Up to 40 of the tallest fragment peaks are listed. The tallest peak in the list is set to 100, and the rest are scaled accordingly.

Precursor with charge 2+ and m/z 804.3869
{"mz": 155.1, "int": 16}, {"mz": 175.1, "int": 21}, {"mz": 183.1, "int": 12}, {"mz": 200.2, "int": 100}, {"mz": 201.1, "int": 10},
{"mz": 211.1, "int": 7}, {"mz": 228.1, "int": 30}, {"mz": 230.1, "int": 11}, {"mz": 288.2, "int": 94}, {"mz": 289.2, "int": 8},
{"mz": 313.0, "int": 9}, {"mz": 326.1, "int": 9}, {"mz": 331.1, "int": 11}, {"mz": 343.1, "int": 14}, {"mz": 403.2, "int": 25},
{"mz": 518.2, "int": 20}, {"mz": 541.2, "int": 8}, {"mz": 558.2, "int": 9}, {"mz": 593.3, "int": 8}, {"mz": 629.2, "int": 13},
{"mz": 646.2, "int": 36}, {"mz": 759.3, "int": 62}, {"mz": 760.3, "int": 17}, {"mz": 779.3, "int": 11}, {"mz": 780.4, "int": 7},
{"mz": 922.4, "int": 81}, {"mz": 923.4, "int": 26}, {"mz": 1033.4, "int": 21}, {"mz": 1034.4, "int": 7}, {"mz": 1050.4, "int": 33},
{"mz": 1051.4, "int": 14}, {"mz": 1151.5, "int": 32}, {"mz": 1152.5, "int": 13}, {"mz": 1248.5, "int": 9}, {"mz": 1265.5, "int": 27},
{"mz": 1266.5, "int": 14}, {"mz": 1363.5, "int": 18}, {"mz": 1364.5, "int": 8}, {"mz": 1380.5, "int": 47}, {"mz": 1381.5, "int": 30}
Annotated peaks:
175.1 → y1
288.2 → y2
403.2 → y3
518.2 → y4
646.2 → y5
759.3 → y6
922.4 → y7
1050.4 → y8
1151.5 → y9
1265.5 → y10
1380.5 → y11
228.1 → b2
343.1 → b3
558.2 → b5
629.2 → y5-NH3
1033.4 → y8-NH3
1248.5 → y10-NH3
1363.5 → y11-NH3
211.1 → b2-NH3
326.1 → b3-NH3
541.2 → b5-NH3
200.2 → a2
760.3 → y6 isotope
923.4 → y7 isotope
1034.4 → y8-NH3 isotope
1051.4 → y8 isotope
1152.5 → y9 isotope
1266.5 → y10 isotope
1364.5 → y11-NH3 isotope
1381.5 → y11 isotope
Ranked matches:
- NIDNTQYLQDDLR (0.99)
Modified residues: none | Elemental formula: C67H106N20O26 | Calculated mass: 1606.7587 Da | Precursor error: +0.3 ppm | Matched intensity: 89% | Stretches of unproven order: N1-I2

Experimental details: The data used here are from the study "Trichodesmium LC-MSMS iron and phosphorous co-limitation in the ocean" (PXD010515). Sample: Trichodesmium erythraeum IMS101. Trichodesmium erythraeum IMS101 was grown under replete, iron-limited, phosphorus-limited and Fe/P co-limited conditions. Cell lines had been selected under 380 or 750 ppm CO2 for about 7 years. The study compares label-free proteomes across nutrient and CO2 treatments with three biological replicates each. Experimental condition: strain: IMS101. Digestion protease: trypsin. Note that the instrument was Orbitrap Fusion. Fragment m/z values are accurate only to about 0.5.